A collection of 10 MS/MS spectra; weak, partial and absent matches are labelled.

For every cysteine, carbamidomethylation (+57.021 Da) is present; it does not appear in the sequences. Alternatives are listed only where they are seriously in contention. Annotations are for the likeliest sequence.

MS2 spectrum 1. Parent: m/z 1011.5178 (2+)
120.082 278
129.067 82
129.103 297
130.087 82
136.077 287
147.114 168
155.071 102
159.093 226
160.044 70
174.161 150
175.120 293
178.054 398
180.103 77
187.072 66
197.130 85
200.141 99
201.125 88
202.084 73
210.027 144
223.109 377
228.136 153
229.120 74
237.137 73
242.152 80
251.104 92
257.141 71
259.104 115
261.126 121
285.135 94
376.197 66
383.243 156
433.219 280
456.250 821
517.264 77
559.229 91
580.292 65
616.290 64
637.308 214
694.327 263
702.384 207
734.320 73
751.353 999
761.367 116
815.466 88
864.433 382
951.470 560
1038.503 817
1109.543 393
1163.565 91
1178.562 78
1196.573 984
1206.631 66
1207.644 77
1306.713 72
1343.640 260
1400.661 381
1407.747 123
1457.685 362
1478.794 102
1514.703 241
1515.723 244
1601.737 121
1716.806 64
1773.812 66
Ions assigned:
120.082,Imm-F
129.103,y1-H2O
130.087,y1-NH3
147.114,y1
197.130,b2-CH4SO
261.126,b2
383.243,y3
616.290,b5
1206.631,y10
1207.644,y10 isotope
Call: IM[Oxidation]FHATVATQTQFFHVK
Estimated confidence: fairly high
Other candidates: none
Elemental formula: C94H140N24O24S | Mass error: +0.9 ppm | Cleavages seen: 5 of 16 | Organism: Homo sapiens

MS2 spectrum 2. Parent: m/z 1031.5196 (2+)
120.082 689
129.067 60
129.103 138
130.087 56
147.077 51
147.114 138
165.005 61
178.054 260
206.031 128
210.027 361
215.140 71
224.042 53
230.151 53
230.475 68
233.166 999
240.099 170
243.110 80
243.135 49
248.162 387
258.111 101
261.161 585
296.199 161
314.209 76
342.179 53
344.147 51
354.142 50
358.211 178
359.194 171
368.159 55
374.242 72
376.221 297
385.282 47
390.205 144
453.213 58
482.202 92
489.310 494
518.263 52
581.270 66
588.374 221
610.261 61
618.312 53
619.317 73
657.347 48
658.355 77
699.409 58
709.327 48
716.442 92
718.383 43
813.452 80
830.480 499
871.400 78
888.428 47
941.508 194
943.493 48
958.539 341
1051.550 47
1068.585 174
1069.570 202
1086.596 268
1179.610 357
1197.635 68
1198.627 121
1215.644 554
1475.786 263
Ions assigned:
129.103,y1-H2O
130.087,y1-NH3
147.114,y1
215.140,a2
230.151,y2-H2O
243.135,b2
248.162,y2
358.211,y3-H2O
359.194,y3-NH3
376.221,y3
1068.585,b9
1179.610,b10-H2O
1197.635,b10
Call: LENRKDIAQEMLMNQTK
Estimated confidence: fairly high
Other candidates: none
Elemental formula: C85H148N26O29S2 | Mass error: -4.9 ppm | Cleavages seen: 6 of 16 | Organism: Homo sapiens

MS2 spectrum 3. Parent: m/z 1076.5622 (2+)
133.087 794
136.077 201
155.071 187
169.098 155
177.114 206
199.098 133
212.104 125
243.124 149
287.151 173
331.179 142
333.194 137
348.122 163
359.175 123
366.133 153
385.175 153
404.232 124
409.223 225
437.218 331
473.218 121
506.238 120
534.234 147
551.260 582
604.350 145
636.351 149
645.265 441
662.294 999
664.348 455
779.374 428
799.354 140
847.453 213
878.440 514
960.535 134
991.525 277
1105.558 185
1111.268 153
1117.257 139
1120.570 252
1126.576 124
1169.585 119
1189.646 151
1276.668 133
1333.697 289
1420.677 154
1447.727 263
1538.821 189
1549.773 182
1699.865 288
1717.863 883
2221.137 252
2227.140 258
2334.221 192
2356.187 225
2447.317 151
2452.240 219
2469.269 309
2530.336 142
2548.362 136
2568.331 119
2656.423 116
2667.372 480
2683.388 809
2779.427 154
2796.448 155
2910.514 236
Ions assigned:
506.238,b4
991.525,y8
1120.570,y9
1276.668,y10
Call: LFNMLSAVREMDKESILR
Estimated confidence: low
Other candidates: none

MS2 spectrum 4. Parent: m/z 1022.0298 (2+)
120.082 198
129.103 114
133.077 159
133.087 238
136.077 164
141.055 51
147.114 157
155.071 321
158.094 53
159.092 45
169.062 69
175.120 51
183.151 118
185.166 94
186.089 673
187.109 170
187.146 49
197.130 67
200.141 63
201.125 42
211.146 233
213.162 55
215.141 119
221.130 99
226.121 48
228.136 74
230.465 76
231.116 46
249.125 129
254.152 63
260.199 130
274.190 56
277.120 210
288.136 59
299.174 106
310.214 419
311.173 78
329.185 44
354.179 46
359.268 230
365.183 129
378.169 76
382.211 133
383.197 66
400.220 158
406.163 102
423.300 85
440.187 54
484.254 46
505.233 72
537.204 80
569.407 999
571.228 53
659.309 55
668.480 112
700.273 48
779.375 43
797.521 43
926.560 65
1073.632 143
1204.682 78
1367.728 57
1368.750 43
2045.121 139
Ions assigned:
120.082,Imm-F
129.103,y1-H2O
136.077,Imm-Y
147.114,y1
158.094,a2
169.062,b2-NH3
183.151,internal PI-CO
185.166,internal IV-CO
186.089,b2
187.146,internal IT-CO
197.130,internal VP
200.141,internal NI-CO
211.146,internal PI
213.162,internal IV
215.141,internal IT
221.130,internal TF-CO
228.136,internal NI
231.116,internal TF-H2O
249.125,internal TF
260.199,y2
277.120,internal FE
299.174,b3
310.214,internal VPI
311.173,internal NIT-H2O
329.185,internal NIT
359.268,y3
378.169,internal TFE
382.211,b4-H2O
383.197,b4-NH3
400.220,b4
406.163,internal FEE
423.300,internal PIVI
440.187,internal FEY
505.233,internal FEEV
537.204,internal MFEE
569.407,y5
571.228,internal FEYM
659.309,b6-NH3
668.480,y6
797.521,y7
926.560,y8
1073.632,y9
1204.682,y10
1367.728,y11
Call: ANITFEYMFEEVPIVIK
Estimated confidence: high
Other candidates: none
Elemental formula: C97H147N19O27S | Mass error: +0.8 ppm | Cleavages seen: 13 of 16 | Organism: Homo sapiens

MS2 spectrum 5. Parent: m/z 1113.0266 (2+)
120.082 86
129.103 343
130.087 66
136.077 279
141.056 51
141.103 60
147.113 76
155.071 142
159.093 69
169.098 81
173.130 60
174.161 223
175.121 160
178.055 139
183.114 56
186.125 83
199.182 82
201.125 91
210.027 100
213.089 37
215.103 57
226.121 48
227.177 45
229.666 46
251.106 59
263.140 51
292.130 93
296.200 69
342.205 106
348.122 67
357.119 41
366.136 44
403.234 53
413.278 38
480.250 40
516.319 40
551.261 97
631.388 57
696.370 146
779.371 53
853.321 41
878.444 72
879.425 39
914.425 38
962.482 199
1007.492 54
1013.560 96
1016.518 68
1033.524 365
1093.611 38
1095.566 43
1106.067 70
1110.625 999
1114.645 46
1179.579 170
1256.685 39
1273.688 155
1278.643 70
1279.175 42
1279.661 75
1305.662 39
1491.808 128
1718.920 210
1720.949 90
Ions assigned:
129.103,y1-H2O
130.087,y1-NH3
136.077,Imm-Y
147.113,y1
292.130,b2
413.278,y4-NH3
480.250,internal PGPID
631.388,y6
853.321,b7
1013.560,y10
1093.611,y11-NH3
1110.625,y11
1256.685,y12-NH3
1273.688,y12
Call: YQM[Oxidation]GDQNVYPGPIDNSGLLK
Estimated confidence: fairly high
Other candidates: none
Elemental formula: C97H149N25O33S | Mass error: -3.8 ppm | Cleavages seen: 7 of 19 | Organism: Homo sapiens

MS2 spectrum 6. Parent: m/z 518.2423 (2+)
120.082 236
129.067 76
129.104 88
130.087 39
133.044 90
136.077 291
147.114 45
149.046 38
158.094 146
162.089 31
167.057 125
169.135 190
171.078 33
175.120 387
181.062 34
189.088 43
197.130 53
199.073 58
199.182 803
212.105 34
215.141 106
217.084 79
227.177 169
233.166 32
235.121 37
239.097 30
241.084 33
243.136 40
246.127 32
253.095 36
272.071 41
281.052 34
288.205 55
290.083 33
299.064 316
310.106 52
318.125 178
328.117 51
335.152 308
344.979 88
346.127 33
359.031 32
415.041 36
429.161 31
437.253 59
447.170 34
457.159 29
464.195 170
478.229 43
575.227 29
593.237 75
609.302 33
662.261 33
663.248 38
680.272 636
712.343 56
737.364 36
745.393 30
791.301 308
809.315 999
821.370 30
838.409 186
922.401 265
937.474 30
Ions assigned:
133.044,Imm-C(cam)
158.094,y1-NH3
175.120,y1
189.088,internal ES-CO
199.073,internal ES-H2O
199.182,a2
215.141,internal LE-CO
217.084,internal ES
227.177,b2
243.136,internal LE
272.071,internal EC-H2O
290.083,internal EC
318.125,y2-NH3
328.117,internal ESE-H2O
335.152,y2
346.127,internal ESE
447.170,y3-NH3
464.195,y3
575.227,y4-H2O
593.237,y4
662.261,y5-H2O
663.248,y5-NH3
680.272,y5
791.301,y6-H2O
809.315,y6
922.401,y7
Call: LLESEECR
Estimated confidence: high
Other candidates: none
Elemental formula: C41H70N12O17S | Mass error: -0.2 ppm | Cleavages seen: 7 of 7

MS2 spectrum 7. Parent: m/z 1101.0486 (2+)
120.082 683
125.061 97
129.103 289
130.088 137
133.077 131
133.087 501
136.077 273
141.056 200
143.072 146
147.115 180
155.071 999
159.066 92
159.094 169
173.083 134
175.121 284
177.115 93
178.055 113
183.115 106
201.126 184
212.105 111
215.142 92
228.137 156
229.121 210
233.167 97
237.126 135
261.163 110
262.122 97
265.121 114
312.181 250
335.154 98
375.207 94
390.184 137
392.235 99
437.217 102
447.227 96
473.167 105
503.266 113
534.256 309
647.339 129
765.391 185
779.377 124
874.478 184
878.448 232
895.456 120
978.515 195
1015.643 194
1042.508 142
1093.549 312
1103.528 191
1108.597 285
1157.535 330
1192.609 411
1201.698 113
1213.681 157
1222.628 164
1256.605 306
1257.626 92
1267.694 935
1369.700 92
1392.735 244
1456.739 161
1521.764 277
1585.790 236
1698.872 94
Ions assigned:
120.082,Imm-F
175.121,y1
233.167,a2
261.163,b2
375.207,b3
503.266,b4
978.515,y9-CH4SO
1042.508,y9
1157.535,y10
1192.609,y11-CH4SO
1256.605,y11
1369.700,y12
1521.764,y14-CH4SO
Call: IFNQLESIVDFNM[Oxidation]SSALTR
Estimated confidence: fairly high
Other candidates: none
Elemental formula: C96H153N25O32S | Mass error: -0.4 ppm | Cleavages seen: 8 of 18 | Organism: Homo sapiens

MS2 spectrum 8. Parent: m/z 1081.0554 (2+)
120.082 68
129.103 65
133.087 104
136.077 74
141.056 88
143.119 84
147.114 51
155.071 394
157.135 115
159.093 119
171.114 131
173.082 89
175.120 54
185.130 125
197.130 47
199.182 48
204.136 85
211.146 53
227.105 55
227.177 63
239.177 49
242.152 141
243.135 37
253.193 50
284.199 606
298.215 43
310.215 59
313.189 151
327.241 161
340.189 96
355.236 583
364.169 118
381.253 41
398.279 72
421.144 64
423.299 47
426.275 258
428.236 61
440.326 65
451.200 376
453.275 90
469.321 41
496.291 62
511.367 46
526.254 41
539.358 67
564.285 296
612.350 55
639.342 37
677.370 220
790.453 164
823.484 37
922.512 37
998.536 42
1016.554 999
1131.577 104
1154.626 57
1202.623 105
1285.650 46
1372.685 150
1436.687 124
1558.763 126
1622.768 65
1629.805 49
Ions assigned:
129.103,y1-H2O
143.119,a2
147.114,y1
157.135,internal LA-CO
159.093,Imm-W
171.114,b2
185.130,internal LA
199.182,internal IL-CO
204.136,y2
227.105,internal PE
227.177,internal IL
243.135,internal EL
284.199,b3
298.215,internal ILA
327.241,a4
340.189,internal PEL
355.236,b4
364.169,y3
421.144,internal SM[Oxidation]AD
451.200,y4
453.275,internal PELL
511.367,a6
539.358,b6
564.285,y5
677.370,y6
790.453,y7
998.536,y9-H2O
1016.554,y9
1131.577,y10
1202.623,y11
1285.650,y12-CH4SO
1372.685,y13-CH4SO
1436.687,y13
1558.763,y14-CH4SO
1622.768,y14
1629.805,y15-CH4SO
Call: GILAIAWSM[Oxidation]ADPELLLSCGK
Estimated confidence: high
Other candidates: none
Elemental formula: C96H157N23O29S2 | Mass error: +0.2 ppm | Cleavages seen: 15 of 19 | Organism: Homo sapiens

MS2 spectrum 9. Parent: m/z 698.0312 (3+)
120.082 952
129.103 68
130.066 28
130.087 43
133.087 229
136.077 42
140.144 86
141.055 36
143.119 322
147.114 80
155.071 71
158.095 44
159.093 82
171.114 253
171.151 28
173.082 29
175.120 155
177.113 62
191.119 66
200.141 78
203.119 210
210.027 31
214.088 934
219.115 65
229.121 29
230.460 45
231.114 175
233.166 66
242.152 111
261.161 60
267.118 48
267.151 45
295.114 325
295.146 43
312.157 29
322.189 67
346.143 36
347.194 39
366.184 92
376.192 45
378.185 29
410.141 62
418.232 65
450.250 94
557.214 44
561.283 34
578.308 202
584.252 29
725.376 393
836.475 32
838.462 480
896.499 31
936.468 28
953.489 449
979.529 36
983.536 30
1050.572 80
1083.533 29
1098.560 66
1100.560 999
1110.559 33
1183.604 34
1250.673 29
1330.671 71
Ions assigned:
120.082,Imm-F
129.103,y1-H2O
130.087,y1-NH3
143.119,a2
147.114,y1
171.114,b2
242.152,b3
347.194,y3
366.184,internal AFF
418.232,y4
979.529,y9-CH4SO
1050.572,y10-CH4SO
Call: AVAFFLESIAM[Oxidation]HDIIAAEK
Estimated confidence: fairly high
Other candidates: none
Elemental formula: C96H150N22O28S | Mass error: +0.3 ppm | Cleavages seen: 5 of 18 | Organism: Homo sapiens

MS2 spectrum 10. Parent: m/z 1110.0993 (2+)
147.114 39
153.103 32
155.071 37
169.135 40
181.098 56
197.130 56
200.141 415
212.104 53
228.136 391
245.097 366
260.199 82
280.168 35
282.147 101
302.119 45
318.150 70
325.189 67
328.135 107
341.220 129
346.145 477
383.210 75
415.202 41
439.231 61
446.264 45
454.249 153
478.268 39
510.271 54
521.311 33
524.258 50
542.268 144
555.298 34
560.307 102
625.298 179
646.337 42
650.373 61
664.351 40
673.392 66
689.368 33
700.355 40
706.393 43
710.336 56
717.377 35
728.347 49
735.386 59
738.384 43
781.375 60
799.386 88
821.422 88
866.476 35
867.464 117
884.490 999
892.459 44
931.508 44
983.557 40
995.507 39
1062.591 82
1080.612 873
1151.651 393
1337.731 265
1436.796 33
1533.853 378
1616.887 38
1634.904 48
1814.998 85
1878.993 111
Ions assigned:
147.114,y1
169.135,internal PV-CO
197.130,internal PV
200.141,a2
212.104,internal PN
228.136,b2
245.097,internal PM[Oxidation]
260.199,y2
325.189,internal PNL
328.135,internal PM[Oxidation]T-H2O
341.220,b3
346.145,internal PM[Oxidation]T
383.210,internal PVW
439.231,internal PNLN
446.264,y4
454.249,internal PVWA
510.271,internal PNLNA
521.311,b5-CH4SO
542.268,internal PM[Oxidation]TPV
560.307,y5
625.298,internal PNLNAD
650.373,internal PVWAPV
673.392,y6
728.347,internal PM[Oxidation]TPVW
866.476,y8-H2O
867.464,y8-NH3
884.490,y8
983.557,y9
1080.612,y10
1151.651,y11
1337.731,y12
1436.796,y13
1533.853,y14
1616.887,y15-H2O
1634.904,y15
1814.998,y17-CH4SO
1878.993,y17
Call: NILPM[Oxidation]TPVWAPVPNLNADLK
Estimated confidence: high
Other candidates: none
Elemental formula: C102H163N25O28S | Mass error: +0.9 ppm | Cleavages seen: 15 of 19 | Organism: Homo sapiens

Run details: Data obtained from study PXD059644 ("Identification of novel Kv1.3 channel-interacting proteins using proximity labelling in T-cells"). Material from Homo sapiens was analysed. Proximity-labelling proteomics to find proteins interacting with the Kv1.3 potassium channel in Jurkat T cells. TurboID was fused to the N or C terminus of Kv1.3, or to a C-terminal fusion lacking the PDZ-binding motif, and stably expressed. Biotinylated proteins (streptavidin pull-down) and whole-cell proteomes were compared with untransduced control cells (n=3 per group). Proteins were cut into peptides with trypsin. Acquisition was done on Q Exactive. Fragment m/z values are singly charged equivalents where a charge could be assigned, and as recorded otherwise.